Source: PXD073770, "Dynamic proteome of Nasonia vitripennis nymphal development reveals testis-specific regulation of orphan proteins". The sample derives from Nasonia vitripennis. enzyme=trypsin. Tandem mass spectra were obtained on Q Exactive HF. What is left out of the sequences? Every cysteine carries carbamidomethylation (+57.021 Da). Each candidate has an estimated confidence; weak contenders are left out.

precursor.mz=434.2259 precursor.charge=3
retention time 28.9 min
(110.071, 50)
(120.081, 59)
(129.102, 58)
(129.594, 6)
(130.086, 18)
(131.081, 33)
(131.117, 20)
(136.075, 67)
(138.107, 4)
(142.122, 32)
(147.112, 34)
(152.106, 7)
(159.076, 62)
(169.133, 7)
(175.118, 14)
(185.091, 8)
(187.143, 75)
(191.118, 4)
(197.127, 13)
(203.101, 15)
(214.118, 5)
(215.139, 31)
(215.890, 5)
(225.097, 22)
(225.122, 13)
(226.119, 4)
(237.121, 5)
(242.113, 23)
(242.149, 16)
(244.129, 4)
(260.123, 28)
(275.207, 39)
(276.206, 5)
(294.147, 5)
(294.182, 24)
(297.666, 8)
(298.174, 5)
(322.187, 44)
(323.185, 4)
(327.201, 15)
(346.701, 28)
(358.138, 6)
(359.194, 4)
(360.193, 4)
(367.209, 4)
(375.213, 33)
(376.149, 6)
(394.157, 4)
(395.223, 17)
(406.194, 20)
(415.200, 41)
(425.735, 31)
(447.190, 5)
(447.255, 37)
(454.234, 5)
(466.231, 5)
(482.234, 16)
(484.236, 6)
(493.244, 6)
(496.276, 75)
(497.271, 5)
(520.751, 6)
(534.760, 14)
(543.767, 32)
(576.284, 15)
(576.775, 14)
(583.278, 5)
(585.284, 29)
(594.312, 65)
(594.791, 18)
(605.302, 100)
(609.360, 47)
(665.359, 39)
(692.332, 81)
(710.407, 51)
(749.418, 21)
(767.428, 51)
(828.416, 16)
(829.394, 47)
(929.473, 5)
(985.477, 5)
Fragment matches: {"110.071": "immonium H", "120.081": "immonium F", "175.118": "y1", "187.143": "a2", "197.127": "b2-H2O", "215.139": "b2", "226.119": "y3 2+", "242.113": "int SPG", "294.147": "y5-H2O 2+", "298.174": "b3-H2O", "322.187": "y2", "406.194": "y7-H2O 2+", "415.200": "y7 2+", "484.236": "y9-H2O 2+", "493.244": "y9 2+", "534.760": "y10-H2O 2+", "543.767": "y10 2+", "585.284": "y11-H2O 2+", "605.302": "y5", "692.332": "y6", "829.394": "y7", "985.477": "y9"}
Likeliest peptide: ITTGVHSPGEFR - 0.99
Calculated mass: 1299.6571 Da | Intensity explained: 37% | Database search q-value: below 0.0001 | From protein: Neprilysin-2 (100115299, A0A7M7H5N6) | Position in protein: 787-798 | Neutral mass: 1299.656 Da | Order not shown by the fragments: I1-T2, G4-V5, P8-G9
Likely also present: TGTITTFK, 2+, precursor 434.74. Ions: y1 147.112, b2 159.076, b3 260.123, y2 294.182, y4 496.276, y5 609.360, y6 710.407, y7 767.428